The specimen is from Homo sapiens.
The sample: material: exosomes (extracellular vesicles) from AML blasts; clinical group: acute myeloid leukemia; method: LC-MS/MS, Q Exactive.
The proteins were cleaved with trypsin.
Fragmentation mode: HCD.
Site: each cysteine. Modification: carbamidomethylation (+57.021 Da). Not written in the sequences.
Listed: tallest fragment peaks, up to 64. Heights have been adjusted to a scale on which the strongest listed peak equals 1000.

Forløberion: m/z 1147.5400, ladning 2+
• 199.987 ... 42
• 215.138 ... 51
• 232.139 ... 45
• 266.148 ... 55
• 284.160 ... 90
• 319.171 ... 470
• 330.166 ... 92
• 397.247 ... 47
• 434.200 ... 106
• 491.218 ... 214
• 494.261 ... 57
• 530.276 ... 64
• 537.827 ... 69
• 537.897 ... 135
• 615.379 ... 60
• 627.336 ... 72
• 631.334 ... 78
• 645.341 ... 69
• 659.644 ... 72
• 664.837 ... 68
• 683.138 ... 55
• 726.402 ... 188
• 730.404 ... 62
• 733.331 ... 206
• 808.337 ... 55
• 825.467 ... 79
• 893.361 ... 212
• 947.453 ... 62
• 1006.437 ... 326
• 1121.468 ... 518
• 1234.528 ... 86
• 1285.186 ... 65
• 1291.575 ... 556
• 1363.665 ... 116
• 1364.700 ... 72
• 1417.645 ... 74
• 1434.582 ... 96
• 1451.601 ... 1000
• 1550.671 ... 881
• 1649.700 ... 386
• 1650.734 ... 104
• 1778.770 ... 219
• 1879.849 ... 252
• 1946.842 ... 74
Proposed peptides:
1) ITSLTEVVCGLDLCNQGN[+0.9840]SGR: 0.99
Mods: deamidation on N18 | Chemical formula: C92H156N28O36S2 | Monoisotopic mass: 2293.0678 Da | Protein: Urokinase plasminogen activator surface receptor (PLAUR, Q03405) | Taxon: Homo sapiens
Peaks accounted for: 215.138 b2; 232.139 y2; 284.160 b3-H2O; 319.171 y3; 330.166 int(TEV); 397.247 b4-H2O; 434.200 y4; 491.218 y5; 627.336 b6-H2O; 645.341 b6; 726.402 b7-H2O; 733.331 y7; 825.467 b8-H2O; 893.361 y8; 1006.437 y9; 1121.468 y10; 1234.528 y11; 1291.575 y12; 1434.582 y13-NH3; 1451.601 y13; 1550.671 y14; 1778.770 y16; 1879.849 y17